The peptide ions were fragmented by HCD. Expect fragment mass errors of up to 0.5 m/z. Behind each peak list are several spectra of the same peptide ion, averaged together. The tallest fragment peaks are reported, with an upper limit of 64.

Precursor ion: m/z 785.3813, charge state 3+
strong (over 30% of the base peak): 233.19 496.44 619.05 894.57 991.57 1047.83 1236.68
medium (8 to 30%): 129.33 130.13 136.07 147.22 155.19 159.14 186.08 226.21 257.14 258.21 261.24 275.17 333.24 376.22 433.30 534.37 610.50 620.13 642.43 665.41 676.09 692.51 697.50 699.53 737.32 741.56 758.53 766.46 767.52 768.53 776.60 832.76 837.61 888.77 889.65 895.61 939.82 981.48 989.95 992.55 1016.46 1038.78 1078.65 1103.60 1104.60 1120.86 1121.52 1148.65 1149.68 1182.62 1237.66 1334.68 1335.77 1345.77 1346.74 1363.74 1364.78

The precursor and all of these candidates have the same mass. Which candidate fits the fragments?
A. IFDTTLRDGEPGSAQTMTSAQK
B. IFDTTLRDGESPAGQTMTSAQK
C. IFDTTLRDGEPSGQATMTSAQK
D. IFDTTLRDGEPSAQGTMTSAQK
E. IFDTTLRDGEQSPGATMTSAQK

Option: E; peptide: IFDTTLRDGEQSPGATMTSAQK. Matched b and y ions by option: 19 for A, 19 for B, 19 for C, 18 for D and 24 for E.

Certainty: very high
Fragment matches: 147.22 -> y1 | 233.19 -> a2 | 258.21 -> y2-NH3 | 261.24 -> b2 | 275.17 -> y2 | 333.24 -> y6++ | 376.22 -> b3 | 433.30 -> y4 | 496.44 -> y10++ | 534.37 -> y5 | 665.41 -> y6 | 766.46 -> y7 | 832.76 -> y16++ | 837.61 -> y8 | 894.57 -> y9 | 895.61 -> y9 isotope | 939.82 -> y18++ | 989.95 -> y19++ | 991.57 -> y10 | 992.55 -> y10 isotope | 1047.83 -> y20++ | 1078.65 -> y11 | 1148.65 -> b10 | 1149.68 -> b10 isotope | 1335.77 -> y13 | 1363.74 -> b12 | 1364.78 -> b12 isotope